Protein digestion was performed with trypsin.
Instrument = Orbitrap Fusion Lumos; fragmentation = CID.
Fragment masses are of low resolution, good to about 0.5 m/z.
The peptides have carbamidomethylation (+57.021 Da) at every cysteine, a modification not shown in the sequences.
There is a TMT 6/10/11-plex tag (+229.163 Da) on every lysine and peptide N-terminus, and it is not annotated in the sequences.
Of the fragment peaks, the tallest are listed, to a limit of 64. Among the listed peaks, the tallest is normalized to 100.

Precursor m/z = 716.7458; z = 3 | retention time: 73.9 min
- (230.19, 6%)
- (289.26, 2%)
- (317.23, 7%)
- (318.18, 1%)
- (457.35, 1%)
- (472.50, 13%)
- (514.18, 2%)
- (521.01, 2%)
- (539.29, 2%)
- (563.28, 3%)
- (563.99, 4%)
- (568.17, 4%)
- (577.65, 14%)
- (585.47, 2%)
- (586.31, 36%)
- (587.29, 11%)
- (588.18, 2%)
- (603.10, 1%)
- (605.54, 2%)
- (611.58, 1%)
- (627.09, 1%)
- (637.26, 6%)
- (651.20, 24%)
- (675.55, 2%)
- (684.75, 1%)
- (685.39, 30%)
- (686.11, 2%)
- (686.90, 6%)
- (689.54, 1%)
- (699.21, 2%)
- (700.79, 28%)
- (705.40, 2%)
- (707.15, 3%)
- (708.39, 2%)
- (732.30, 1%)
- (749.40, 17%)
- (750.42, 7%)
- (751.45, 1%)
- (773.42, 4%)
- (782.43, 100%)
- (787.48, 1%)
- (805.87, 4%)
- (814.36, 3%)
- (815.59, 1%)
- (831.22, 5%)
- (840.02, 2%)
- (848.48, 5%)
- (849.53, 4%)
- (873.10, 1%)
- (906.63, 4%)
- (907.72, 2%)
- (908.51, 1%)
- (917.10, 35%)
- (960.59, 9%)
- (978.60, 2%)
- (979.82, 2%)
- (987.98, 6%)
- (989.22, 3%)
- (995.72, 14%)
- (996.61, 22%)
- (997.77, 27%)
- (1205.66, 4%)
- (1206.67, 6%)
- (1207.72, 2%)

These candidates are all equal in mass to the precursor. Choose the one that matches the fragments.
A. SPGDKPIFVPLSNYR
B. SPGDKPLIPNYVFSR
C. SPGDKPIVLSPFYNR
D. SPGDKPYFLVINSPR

Selected: A, SPGDKPIFVPLSNYR. Matches among the b and y ions: 16 for A, 10 for B, 12 for C and 11 for D.

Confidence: confident
Peak annotations:
- 749.40: y6
- 848.48: y7 +V
- 995.72: y8 +F
- 1205.66: y10 +PI
- 782.43: y11 2+ +K
- 317.23: b1 +S
- 586.31: b4 +PGD
- 472.50: b5 2+ +K
- 577.65: b7 2+ +PI
- 651.20: b8 2+ +F
- 700.79: b9 2+ +V
- 289.26: a1
- 587.29: b4 iso1
- 750.42: y6 iso1